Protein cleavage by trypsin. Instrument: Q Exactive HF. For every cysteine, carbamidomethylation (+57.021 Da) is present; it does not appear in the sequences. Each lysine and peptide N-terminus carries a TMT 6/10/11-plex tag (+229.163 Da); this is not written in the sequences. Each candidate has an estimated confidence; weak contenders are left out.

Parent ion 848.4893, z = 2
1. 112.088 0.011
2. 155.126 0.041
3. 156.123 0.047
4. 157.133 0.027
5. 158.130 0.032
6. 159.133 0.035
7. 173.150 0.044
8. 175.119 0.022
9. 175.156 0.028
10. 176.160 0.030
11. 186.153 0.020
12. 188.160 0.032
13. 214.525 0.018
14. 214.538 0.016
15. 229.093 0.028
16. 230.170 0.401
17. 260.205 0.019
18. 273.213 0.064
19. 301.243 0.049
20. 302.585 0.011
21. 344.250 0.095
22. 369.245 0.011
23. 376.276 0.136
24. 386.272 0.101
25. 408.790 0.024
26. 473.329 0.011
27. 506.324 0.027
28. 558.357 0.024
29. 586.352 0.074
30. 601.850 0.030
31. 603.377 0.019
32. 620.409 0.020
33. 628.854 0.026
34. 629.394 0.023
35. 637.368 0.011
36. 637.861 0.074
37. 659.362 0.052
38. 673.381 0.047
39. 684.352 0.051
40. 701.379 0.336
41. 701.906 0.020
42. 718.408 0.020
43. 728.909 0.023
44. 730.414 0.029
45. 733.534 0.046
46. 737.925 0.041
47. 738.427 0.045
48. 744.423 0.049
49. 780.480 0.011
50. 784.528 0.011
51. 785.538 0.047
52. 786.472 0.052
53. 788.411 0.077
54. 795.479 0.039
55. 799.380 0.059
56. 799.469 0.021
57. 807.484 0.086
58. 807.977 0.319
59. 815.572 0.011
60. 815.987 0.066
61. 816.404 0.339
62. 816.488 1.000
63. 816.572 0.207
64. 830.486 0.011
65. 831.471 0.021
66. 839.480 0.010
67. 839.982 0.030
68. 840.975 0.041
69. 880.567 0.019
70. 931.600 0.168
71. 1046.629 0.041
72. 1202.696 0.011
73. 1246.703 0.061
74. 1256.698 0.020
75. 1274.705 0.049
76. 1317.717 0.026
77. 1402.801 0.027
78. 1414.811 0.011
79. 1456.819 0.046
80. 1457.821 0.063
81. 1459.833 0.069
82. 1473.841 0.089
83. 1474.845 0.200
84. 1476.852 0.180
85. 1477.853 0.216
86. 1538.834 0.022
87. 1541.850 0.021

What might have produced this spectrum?
RAEDDM(+15.99)KK (secure, 99%)

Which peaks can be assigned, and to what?
816.488  p-CH4SO 2+
230.170  whole tag
816.404  b5
701.379  b4
816.572  y3-CH4SO
931.600  y4-CH4SO
376.276  y1
386.272  b1
788.411  a5
586.352  b3
1246.703  y7-CH4SO
799.380  b5-NH3
684.352  b4-NH3
673.381  a4
733.534  y2
1046.629  y5-CH4SO
839.982  p-NH3 2+
558.357  a3
1256.698  b7-CH4SO
880.567  y3
112.088  immonium R-NH3
839.480  p-H2O 2+

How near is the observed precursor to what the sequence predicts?
m/z (calc) = 848.4870; error = +2.7 ppm.

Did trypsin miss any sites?
2 left uncut: after R1 and K7.

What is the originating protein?
Troponin T, fast skeletal muscle (Tnnt3, Q9QZ47), residues 150 to 157.